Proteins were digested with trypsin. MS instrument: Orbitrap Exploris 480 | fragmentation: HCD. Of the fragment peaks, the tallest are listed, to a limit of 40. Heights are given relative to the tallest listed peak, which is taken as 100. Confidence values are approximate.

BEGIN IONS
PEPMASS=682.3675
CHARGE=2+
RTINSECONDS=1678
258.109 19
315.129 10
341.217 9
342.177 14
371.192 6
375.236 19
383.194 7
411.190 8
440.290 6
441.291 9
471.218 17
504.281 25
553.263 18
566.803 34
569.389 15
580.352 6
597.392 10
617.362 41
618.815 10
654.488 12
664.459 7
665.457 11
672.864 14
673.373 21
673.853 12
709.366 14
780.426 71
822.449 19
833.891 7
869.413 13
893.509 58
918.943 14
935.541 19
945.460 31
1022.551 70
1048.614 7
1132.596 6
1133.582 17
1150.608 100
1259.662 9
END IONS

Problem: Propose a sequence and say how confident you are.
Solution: NVQELYLESLR
Match confidence: very high, 99%

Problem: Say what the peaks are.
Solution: y9 1150.608, y6 780.426, y8 1022.551, y7 893.509, y5 617.362, y9-H2O^2+ 566.803, y4 504.281, int QE 258.109, y3 375.236, y9-NH3 1133.582, b4 471.218, b3 342.177, parent-NH3^2+ 673.853, int QEL 371.192, y9-H2O 1132.596

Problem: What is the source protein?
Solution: Glycine--tRNA ligase alpha subunit (glyQ, Q1D7S0), residues 87 to 97.

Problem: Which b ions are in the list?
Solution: b3 and b4.

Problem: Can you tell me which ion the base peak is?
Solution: Ion: y9. m/z: 1150.608. Corresponds to the last 9 residues (QELYLESLR), charge 1+.